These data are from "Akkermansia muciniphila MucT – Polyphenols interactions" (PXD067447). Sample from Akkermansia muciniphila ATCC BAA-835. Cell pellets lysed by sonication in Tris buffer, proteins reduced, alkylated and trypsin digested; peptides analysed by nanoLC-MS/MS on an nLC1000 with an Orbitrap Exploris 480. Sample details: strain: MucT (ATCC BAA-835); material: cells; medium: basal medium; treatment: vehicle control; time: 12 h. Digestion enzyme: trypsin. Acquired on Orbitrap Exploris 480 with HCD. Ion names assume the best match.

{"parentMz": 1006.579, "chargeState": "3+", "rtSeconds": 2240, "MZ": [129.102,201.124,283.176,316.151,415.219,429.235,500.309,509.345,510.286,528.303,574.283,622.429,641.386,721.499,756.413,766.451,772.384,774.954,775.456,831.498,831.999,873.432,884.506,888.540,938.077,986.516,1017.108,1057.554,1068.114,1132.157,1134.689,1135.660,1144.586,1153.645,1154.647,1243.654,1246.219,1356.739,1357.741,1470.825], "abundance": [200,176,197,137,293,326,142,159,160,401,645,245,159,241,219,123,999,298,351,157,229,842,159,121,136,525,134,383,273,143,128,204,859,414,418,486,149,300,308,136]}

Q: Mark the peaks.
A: 574.283 [y6+], 772.384 [y8+], 873.432 [y9+], 986.516 [y10+], 1057.554 [y11+], 1144.586 [y12+], 1243.654 [y13+], 1356.739 [y14+], 201.124 [b2+], 429.235 [b4+], 528.303 [b5+], 641.386 [b6+], 756.413 [b7+], 884.506 [b8+], 1153.645 [b11+], 774.954 [b15++], 831.498 [b16++], 129.102 [y1-H2O+], 316.151 [y3-NH3+], 500.309 [a5+], 283.176 [internal PGK], 415.219 [internal SLDV], 509.345 [internal PGKLI], 622.429 [internal PGKLIL], 775.456 [b15++ isotope], 831.999 [b16++ isotope], 1154.647 [b11+ isotope], 1357.741 [y14+ isotope]

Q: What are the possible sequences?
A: ISLDVLDKPATPGKLILVSAITPTPSGEGK
Posterior probability: 99%